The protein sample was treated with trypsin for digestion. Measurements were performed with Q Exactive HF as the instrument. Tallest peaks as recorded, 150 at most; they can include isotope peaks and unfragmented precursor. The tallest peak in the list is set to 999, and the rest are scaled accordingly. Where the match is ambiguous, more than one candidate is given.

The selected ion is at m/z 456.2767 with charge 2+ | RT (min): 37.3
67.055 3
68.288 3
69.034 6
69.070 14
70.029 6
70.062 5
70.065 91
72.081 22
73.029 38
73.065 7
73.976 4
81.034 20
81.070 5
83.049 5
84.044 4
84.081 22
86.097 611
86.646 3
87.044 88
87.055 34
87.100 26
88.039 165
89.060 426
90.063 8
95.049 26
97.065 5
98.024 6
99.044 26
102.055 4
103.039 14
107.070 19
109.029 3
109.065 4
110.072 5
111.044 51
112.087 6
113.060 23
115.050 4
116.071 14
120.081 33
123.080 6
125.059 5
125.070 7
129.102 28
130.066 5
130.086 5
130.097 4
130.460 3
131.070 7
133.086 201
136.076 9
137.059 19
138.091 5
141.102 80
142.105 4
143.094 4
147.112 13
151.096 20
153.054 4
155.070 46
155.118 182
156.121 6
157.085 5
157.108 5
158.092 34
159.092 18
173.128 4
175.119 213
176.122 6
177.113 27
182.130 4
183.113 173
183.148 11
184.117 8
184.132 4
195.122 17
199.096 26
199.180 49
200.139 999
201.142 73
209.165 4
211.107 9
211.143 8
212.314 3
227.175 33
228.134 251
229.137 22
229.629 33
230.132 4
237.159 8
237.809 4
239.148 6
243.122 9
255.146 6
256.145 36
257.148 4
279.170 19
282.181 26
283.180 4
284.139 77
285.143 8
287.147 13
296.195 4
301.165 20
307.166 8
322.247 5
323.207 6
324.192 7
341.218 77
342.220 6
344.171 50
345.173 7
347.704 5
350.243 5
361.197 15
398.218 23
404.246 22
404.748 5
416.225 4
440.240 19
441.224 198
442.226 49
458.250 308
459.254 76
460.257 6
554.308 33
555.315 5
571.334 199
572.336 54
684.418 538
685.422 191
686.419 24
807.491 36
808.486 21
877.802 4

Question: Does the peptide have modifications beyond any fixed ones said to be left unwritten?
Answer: None to report.

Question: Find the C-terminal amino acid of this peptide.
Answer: Arginine (R)

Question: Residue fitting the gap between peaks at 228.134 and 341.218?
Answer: Observed difference: 113.084. Matching residue: leucine or isoleucine (L/I). Residue mass: 113.084.

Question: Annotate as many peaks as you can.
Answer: y1 175.119, y2 361.197, y3 458.250, y4 571.334, y5 684.418, b2 228.134, b3 341.218, y1-H2O 157.108, y1-NH3 158.092, y2-NH3 344.171, y3-H2O 440.240, y3-NH3 441.224, y4-NH3 554.308, b2-NH3 211.107, b3-H2O 323.207, b3-NH3 324.192, a1 87.055, a2 200.139, int LP-CO 183.148, int IL-CO 199.180, int LP 211.143, int IL 227.175, int PW-CO 256.145, int PW 284.139, P immonium 70.065, L/I immonium 86.097, R-NH3 immonium 112.087, W immonium 159.092, y1 iso1 176.122, a2 iso1 201.142, b2 iso1 229.137, int PW-CO iso1 257.148, int PW iso1 285.143, b3 iso1 342.220, y2-NH3 iso1 345.173, y3-NH3 iso1 442.226, y3 iso1 459.254, y3 iso2 460.257, y4-NH3 iso1 555.315, y4 iso1 572.336, y5 iso1 685.422, y5 iso2 686.419

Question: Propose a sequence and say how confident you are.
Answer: NILLPWR
Assignment confidence: 0.99

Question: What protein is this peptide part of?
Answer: Protein HBT1 (HBT1, Q07653), residues 70 to 76.

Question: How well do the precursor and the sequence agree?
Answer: With a calculated m/z of 456.2767, the error comes to 0.0 ppm.

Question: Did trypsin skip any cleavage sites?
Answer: Count: 0.